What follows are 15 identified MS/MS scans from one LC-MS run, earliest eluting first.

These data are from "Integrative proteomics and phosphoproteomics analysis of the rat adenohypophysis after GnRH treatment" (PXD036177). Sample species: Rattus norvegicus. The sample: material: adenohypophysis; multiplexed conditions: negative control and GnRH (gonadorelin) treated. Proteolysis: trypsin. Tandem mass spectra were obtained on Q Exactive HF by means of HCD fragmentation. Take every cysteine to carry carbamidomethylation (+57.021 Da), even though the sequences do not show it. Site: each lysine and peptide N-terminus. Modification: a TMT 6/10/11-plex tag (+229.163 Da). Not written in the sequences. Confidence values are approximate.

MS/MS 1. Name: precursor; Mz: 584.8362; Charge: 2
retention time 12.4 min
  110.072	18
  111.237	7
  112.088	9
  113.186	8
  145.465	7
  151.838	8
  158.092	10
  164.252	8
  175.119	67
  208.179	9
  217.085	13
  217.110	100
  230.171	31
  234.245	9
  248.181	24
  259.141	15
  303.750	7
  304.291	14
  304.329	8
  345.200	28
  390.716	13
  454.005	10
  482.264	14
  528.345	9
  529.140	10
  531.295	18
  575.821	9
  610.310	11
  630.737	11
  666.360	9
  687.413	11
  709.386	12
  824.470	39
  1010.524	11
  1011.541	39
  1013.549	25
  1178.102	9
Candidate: DHQVALTR
Certainty: 99%
Alternatives: none
Matched intensity: 43%
Explained peaks: y(1) = 175.119 | y(7) = 824.470 | intact tag = 230.171 | b(1) = 345.200 | immonium H = 110.072 | y(2)-NH3 = 259.141 | b(2) = 482.264 | b(5)(2+) = 390.716 | b(4) = 709.386 | b(3) = 610.310 | y(6) = 687.413 | y(1)-NH3 = 158.092 | p-H2O(2+) = 575.821 | immonium R-NH3 = 112.088

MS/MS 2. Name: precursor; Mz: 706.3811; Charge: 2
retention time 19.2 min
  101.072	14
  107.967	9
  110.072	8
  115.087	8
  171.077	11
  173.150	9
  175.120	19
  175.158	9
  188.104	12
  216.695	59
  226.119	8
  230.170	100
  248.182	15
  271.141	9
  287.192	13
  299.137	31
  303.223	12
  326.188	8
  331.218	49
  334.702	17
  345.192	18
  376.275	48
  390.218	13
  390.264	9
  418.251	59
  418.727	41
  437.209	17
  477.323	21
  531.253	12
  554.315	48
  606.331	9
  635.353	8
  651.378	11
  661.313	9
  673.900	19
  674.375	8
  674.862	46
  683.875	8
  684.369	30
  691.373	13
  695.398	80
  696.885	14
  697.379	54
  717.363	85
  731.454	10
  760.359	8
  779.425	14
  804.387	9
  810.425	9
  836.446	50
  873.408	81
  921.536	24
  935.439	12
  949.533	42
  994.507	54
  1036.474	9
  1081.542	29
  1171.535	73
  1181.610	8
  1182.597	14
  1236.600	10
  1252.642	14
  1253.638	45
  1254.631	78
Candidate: TSPSDSMTK
Certainty: 99%
Alternatives: none
Matched intensity: 37%
Explained peaks: intact tag = 230.170 | b(5) = 717.363 | y(4) = 695.398 | b(2) = 418.251 | p-H2O(2+) = 697.379 | y(7) = 994.507 | b(1) = 331.218 | y(1) = 376.275 | y(8) = 1081.542 | y(2) = 477.323 | a(1) = 303.223 | b(7) = 935.439 | b(8) = 1036.474 | y(5) = 810.425 | b(6) = 804.387

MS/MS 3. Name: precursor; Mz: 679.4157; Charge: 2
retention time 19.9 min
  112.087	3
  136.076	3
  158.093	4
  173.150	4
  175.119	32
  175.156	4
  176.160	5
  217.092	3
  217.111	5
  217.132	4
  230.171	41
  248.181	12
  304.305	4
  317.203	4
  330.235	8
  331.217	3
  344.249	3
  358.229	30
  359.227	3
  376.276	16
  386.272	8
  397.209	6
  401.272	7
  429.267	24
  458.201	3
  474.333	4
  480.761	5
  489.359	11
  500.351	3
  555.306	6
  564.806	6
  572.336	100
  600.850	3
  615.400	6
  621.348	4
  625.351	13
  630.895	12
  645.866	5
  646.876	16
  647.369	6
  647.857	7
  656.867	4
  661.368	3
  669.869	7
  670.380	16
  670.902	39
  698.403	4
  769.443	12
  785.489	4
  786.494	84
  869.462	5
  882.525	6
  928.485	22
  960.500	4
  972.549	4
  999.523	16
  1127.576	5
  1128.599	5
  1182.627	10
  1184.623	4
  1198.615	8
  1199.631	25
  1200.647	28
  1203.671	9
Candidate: RADPAELK
Certainty: 85%
Alternatives: none
Matched intensity: 41%
Explained peaks: b(3) = 572.336 | y(5) = 786.494 | intact tag = 230.171 | p-NH3(2+) = 670.902 | y(1) = 376.276 | y(2) = 489.359 | b(1) = 386.272 | b(3)-NH3 = 555.306 | b(6) = 869.462 | y(7) = 972.549 | immonium R-NH3 = 112.087

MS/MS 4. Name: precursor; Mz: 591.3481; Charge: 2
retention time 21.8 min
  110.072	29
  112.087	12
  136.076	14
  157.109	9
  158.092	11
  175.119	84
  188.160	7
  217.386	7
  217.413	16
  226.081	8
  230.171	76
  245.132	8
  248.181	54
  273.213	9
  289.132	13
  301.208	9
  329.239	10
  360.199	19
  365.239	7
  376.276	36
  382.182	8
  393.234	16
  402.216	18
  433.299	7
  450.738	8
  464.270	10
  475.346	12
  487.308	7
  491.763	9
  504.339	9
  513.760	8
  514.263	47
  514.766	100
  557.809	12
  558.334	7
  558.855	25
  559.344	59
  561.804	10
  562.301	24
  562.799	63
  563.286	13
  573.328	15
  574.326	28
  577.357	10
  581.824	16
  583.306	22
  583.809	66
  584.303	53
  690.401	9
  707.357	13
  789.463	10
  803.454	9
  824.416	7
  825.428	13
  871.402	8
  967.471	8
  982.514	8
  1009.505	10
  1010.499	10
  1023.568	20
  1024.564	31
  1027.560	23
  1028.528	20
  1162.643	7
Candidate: YVGEAGK
Certainty: 90%
Alternatives: none
Matched intensity: 14%
Explained peaks: intact tag = 230.171 | y(1) = 376.276 | b(1) = 393.234 | immonium Y = 136.076 | y(6) = 789.463 | y(5) = 690.401 | y(3) = 504.339 | y(2) = 433.299 | y(3)-NH3 = 487.308 | a(1) = 365.239

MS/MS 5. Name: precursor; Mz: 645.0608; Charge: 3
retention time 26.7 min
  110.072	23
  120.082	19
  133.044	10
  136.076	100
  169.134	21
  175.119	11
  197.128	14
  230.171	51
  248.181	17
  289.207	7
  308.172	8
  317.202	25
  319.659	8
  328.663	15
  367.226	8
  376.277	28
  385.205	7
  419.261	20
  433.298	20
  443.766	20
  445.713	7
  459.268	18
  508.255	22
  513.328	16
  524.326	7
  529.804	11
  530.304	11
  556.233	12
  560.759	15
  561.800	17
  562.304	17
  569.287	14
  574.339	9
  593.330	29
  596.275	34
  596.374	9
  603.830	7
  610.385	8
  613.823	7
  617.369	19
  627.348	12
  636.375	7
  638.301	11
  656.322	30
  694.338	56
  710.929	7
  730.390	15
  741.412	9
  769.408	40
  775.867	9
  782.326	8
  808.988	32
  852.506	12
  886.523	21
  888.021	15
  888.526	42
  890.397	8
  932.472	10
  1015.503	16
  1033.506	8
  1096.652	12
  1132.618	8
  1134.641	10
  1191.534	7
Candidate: SPVPARPLPPTSQK
Certainty: 90%
Alternatives: none
Matched intensity: 28%
Explained peaks: intact tag = 230.171 | y(13)(2+) = 808.988 | PLPPTS internal = 593.330 | y(1) = 376.277 | b(1) = 317.202 | y(6) = 886.523 | b(6)(2+) = 419.261 | y(6)(2+) = 443.766 | b(7)-NH3(2+) = 459.268 | b(3) = 513.328 | y(8) = 1096.652 | y(3)-NH3 = 574.339 | b(4) = 610.385 | y(11)(2+) = 710.929 | b(8)(2+) = 524.326 | a(1) = 289.207

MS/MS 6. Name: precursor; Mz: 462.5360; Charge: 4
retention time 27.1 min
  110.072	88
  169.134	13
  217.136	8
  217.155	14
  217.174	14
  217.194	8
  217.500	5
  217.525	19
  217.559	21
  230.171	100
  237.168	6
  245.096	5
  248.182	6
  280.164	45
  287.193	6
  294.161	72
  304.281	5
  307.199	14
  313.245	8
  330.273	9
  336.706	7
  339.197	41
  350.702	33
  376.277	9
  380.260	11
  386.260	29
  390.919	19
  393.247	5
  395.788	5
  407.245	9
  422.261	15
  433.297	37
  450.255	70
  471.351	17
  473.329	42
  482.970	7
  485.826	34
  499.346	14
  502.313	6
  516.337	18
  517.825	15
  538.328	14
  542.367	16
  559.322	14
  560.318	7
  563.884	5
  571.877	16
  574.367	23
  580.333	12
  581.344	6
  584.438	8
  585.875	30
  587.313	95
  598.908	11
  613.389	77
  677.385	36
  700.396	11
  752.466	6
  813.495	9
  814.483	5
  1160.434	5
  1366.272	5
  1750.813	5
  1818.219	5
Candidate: GYHLLKPM[Oxidation]GK
Certainty: 99%
Alternatives: none
Matched intensity: 71%
Explained peaks: intact tag = 230.171 | b(3) = 587.313 | immonium H = 110.072 | y(4)-CH4SO = 613.389 | b(3)(2+) = 294.161 | b(2) = 450.255 | y(4)(2+) = 339.197 | y(2) = 433.297 | y(4) = 677.385 | y(5)-CH4SO(2+) = 485.826 | b(4)(2+) = 350.702 | b(6)(2+) = 585.875 | y(6)(2+) = 574.367 | b(6)(3+) = 390.919 | y(3)-CH4SO = 516.337 | LK internal = 471.351 | y(6)-CH4SO(2+) = 542.367 | a(2) = 422.261 | y(5)(2+) = 517.825 | y(4)-CH4SO(2+) = 307.199 | a(3) = 559.322 | y(2)(2+) = 217.155 | y(3) = 580.333 | b(4) = 700.396 | y(1) = 376.277 | b(5)(2+) = 407.245 | LLK internal = 584.438 | b(1) = 287.193 | PM[Oxidation] internal = 245.096

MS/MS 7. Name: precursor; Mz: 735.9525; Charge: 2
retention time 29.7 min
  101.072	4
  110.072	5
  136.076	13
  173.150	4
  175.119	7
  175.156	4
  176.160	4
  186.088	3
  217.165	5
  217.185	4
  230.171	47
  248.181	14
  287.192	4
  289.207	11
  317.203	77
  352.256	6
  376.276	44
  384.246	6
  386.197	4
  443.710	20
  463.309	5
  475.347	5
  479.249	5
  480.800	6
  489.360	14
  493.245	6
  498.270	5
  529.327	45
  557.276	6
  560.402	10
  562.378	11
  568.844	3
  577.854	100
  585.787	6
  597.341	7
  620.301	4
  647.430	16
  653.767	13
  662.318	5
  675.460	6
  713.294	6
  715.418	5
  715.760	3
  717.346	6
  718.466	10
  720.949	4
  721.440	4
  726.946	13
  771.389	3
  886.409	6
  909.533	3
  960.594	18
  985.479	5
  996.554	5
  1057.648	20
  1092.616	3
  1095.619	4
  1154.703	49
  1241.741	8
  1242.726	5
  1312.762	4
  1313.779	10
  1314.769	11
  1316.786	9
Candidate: SPPPSTLSVK
Certainty: 99%
Alternatives: none
Matched intensity: 60%
Explained peaks: y(9)(2+) = 577.854 | b(1) = 317.203 | y(9) = 1154.703 | intact tag = 230.171 | y(8)(2+) = 529.327 | y(1) = 376.276 | y(8) = 1057.648 | y(7) = 960.594 | p-H2O(2+) = 726.946 | y(3) = 562.378 | a(1) = 289.207 | y(7)(2+) = 480.800 | y(4) = 675.460 | y(2) = 475.347 | b(8) = 996.554 | b(9) = 1095.619 | b(7) = 909.533 | y(9)-H2O(2+) = 568.844

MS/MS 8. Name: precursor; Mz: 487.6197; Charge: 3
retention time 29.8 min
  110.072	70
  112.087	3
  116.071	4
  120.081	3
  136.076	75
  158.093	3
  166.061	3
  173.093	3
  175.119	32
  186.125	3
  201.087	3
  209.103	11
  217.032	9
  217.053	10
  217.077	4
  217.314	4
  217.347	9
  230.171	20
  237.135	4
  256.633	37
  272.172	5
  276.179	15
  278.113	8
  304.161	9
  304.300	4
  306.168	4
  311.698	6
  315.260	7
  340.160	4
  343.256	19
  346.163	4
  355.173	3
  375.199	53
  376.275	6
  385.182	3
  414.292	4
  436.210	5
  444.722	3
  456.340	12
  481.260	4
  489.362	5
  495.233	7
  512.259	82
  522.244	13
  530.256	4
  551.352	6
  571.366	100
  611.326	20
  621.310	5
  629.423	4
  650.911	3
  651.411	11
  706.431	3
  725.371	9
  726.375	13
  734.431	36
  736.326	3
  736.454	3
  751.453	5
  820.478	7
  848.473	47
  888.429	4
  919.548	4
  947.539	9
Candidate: LAHALPVEEPR
Certainty: 99%
Alternatives: none
Matched intensity: 23%
Explained peaks: immonium H = 110.072 | y(1) = 175.119 | intact tag = 230.171 | b(1) = 343.256 | b(3)(2+) = 276.179 | y(6) = 726.375 | a(1) = 315.260 | b(3) = 551.352 | b(4)(2+) = 311.698 | y(2) = 272.172 | b(2) = 414.292 | y(4) = 530.256 | immonium R-NH3 = 112.087 | y(1)-NH3 = 158.093

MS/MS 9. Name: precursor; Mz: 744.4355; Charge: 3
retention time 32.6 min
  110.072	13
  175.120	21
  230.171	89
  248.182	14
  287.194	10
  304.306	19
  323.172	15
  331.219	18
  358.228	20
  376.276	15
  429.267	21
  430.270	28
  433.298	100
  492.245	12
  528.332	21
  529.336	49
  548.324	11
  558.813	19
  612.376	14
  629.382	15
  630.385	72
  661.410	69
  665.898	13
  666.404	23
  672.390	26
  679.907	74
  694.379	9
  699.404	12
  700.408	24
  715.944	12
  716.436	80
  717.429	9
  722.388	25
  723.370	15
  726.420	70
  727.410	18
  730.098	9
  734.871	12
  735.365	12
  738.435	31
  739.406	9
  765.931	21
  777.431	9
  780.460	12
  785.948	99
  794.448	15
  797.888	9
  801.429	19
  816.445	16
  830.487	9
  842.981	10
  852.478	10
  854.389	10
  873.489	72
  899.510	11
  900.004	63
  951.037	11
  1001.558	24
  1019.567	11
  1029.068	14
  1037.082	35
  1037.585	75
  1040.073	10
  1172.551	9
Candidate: TQNVEVTKPDIDGK
Certainty: 99%
Alternatives: none
Matched intensity: 45%
Explained peaks: y(2) = 433.298 | b(10)(2+) = 785.948 | intact tag = 230.171 | b(8)(2+) = 679.907 | y(6) = 873.489 | y(4) = 661.410 | b(12)(2+) = 900.004 | p-H2O(3+) = 738.435 | b(4) = 672.390 | b(7) = 1001.558 | y(8)(2+) = 666.404 | b(5) = 801.429 | b(1) = 331.219 | y(1) = 376.276 | y(10)(2+) = 780.460 | y(9)(2+) = 715.944 | y(13)(2+) = 951.037 | y(3) = 548.324 | b(10)-NH3(2+) = 777.431

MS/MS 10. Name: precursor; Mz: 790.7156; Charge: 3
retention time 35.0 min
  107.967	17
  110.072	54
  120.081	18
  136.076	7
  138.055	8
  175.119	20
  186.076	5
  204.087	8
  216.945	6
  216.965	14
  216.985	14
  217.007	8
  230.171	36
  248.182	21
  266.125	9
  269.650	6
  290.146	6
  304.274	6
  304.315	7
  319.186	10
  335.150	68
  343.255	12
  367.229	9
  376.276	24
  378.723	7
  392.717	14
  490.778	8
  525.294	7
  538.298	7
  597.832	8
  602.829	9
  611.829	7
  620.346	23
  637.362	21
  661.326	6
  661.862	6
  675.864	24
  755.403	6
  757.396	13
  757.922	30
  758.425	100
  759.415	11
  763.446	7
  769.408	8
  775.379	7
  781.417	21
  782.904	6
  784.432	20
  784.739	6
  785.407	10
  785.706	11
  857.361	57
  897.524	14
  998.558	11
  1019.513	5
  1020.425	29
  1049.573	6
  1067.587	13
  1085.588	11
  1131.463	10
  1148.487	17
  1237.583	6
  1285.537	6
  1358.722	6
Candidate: HGNVFLTSHQYPFYDCR
Certainty: 99%
Alternatives: none
Matched intensity: 56%
Explained peaks: y(2) = 335.150 | y(6) = 857.361 | immonium H = 110.072 | intact tag = 230.171 | y(7) = 1020.425 | b(10)(2+) = 675.864 | b(4)-NH3 = 620.346 | b(4) = 637.362 | y(1) = 175.119 | b(5) = 784.432 | immonium F = 120.081 | y(8) = 1148.487 | b(6) = 897.524 | b(5)(2+) = 392.717 | b(11)(2+) = 757.396 | b(8)-H2O = 1067.587 | b(7) = 998.558 | b(8) = 1085.588 | b(4)(2+) = 319.186 | y(8)-NH3 = 1131.463 | b(9)-H2O(2+) = 602.829 | b(1) = 367.229 | HQ internal = 266.125 | b(7)-H2O(2+) = 490.778 | b(3) = 538.298 | b(9)(2+) = 611.829 | immonium Y = 136.076 | y(9) = 1285.537 | b(3)(2+) = 269.650

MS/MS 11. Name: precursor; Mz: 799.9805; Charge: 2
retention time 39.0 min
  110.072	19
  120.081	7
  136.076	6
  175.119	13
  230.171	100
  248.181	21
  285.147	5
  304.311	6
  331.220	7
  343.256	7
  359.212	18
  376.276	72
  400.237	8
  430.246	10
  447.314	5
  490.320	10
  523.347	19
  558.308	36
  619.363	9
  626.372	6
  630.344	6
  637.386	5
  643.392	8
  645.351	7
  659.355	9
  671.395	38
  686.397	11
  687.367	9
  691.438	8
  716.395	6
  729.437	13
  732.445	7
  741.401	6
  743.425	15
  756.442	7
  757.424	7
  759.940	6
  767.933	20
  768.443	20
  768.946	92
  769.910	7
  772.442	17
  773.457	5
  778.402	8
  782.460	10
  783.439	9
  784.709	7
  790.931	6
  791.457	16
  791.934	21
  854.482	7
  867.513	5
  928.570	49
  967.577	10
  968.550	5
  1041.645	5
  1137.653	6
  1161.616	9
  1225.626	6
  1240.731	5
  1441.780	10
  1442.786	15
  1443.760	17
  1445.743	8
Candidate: EAQLPVIENK
Certainty: 99%
Alternatives: none
Matched intensity: 43%
Explained peaks: intact tag = 230.171 | y(1) = 376.276 | y(6) = 928.570 | b(4) = 671.395 | b(3) = 558.308 | b(5) = 768.443 | b(1) = 359.212 | p-NH3(2+) = 791.457 | y(2) = 490.320 | b(2) = 430.246 | y(3) = 619.363 | y(4) = 732.445 | a(1) = 331.220 | y(7) = 1041.645 | b(6) = 867.513 | y(9) = 1240.731

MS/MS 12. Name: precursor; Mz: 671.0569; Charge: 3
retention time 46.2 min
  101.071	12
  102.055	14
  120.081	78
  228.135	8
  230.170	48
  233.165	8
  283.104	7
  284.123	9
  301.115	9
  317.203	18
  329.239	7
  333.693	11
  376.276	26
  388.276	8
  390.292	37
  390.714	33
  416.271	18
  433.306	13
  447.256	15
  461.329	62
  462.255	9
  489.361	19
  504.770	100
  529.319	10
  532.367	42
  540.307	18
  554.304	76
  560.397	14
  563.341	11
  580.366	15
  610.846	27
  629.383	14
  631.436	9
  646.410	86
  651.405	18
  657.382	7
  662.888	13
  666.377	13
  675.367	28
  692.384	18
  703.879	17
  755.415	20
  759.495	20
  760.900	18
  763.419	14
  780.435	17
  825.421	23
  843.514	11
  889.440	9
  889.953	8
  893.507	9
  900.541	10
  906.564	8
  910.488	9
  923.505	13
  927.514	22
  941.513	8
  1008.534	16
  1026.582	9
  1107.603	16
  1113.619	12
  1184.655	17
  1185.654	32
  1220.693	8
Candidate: VPDVDVSVAGPDAALK
Certainty: 90%
Alternatives: none
Matched intensity: 14%
Explained peaks: intact tag = 230.170 | y(1) = 376.276 | b(5) = 755.415 | y(2) = 489.361 | y(3) = 560.397 | b(7)-H2O = 923.505 | y(6) = 843.514 | y(7) = 900.541 | y(4) = 631.436 | b(7) = 941.513 | b(1) = 329.239
Apparently also in the isolation window: SVFEAFGK (2+, m/z 671.89): b(2) = 416.271 | b(3) = 563.341 | y(3) = 580.366 | y(4) = 651.405 | b(4) = 692.384 | b(5) = 763.419 | b(6) = 910.488 | y(6) = 927.514 | y(7) = 1026.582

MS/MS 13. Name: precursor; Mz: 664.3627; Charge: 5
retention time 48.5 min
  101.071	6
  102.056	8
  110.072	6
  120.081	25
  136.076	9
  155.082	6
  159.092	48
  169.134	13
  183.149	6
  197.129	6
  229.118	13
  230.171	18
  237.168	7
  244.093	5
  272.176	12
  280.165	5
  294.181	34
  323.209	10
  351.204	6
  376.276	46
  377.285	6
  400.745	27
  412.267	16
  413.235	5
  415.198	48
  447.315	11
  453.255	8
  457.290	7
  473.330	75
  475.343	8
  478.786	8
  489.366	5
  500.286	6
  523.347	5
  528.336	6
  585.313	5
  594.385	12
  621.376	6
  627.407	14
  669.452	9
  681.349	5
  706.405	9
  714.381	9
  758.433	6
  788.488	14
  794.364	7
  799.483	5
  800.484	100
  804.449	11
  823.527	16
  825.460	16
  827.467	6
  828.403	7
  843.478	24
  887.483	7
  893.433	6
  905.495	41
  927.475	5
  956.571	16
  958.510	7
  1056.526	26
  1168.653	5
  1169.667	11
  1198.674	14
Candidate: QVAVSELLENVGQVNEQDGGAQPGPVPK
Certainty: 90%
Alternatives: none
Matched intensity: 33%
Explained peaks: y(2) = 473.330 | y(1) = 376.276 | PVP internal = 294.181 | b(6) = 843.478 | intact tag = 230.171 | b(6)-H2O = 825.460 | b(7) = 956.571 | y(6)(2+) = 412.267 | y(6) = 823.527 | b(4) = 627.407 | y(4) = 669.452 | immonium E = 102.056 | y(2)(2+) = 237.168 | b(3) = 528.336 | PGPV internal = 351.204 | immonium Q = 101.071

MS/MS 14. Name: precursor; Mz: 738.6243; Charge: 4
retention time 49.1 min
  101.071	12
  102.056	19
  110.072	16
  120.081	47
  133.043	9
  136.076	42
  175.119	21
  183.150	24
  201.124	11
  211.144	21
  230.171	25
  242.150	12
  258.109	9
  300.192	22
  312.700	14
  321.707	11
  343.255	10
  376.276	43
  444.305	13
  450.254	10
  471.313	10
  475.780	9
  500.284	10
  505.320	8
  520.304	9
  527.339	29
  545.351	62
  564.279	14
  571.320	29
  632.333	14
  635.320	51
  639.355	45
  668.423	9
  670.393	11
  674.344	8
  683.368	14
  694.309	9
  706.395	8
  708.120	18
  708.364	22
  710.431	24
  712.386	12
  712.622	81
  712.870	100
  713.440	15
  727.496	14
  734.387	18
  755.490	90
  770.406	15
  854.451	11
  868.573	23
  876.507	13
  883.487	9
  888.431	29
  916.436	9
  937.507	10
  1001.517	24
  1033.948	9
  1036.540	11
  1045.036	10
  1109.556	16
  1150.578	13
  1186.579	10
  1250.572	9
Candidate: TLTPIIQEYFEHGDTNEVAEM[Oxidation]LR
Certainty: 98%
Alternatives: none
Matched intensity: 45%
Explained peaks: b(5) = 755.490 | b(3) = 545.351 | y(5) = 635.320 | immonium F = 120.081 | immonium Y = 136.076 | b(3)-H2O = 527.339 | y(5)-CH4SO = 571.320 | intact tag = 230.171 | b(6) = 868.573 | y(1) = 175.119 | immonium E = 102.056 | y(6) = 734.387 | immonium H = 110.072 | b(17)(2+) = 1109.556 | a(5) = 727.496 | y(4) = 564.279 | b(2) = 444.305 | b(18)-NH3(2+) = 1150.578 | immonium Q = 101.071 | y(6)-CH4SO = 670.393 | b(16)(2+) = 1045.036 | y(4)-CH4SO = 500.284 | y(11)-CH4SO = 1186.579 | y(17)-NH3(2+) = 1033.948 | y(11) = 1250.572

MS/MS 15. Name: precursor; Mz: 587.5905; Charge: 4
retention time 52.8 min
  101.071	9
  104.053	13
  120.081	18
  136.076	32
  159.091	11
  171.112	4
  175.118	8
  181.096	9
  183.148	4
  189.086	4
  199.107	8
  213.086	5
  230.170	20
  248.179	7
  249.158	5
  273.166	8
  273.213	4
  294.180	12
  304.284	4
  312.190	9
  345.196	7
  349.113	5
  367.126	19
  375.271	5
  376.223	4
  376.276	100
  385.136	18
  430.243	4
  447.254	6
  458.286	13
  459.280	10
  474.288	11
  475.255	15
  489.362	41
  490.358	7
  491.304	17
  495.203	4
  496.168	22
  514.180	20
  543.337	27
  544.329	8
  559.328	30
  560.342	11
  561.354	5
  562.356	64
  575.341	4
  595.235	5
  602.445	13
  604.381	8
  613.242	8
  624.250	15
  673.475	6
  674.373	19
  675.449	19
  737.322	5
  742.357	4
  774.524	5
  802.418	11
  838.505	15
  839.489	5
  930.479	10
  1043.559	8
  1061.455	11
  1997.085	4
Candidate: EALMQQLNSESLTALLK
Certainty: 99%
Alternatives: none
Matched intensity: 34%
Explained peaks: y(1) = 376.276 | y(2) = 489.362 | b(3) = 543.337 | intact tag = 230.170 | b(4) = 674.373 | y(3) = 602.445 | immonium M = 104.053 | b(5) = 802.418 | b(6) = 930.479 | immonium Q = 101.071 | b(7) = 1043.559 | y(4) = 673.475 | y(5) = 774.524 | b(2) = 430.243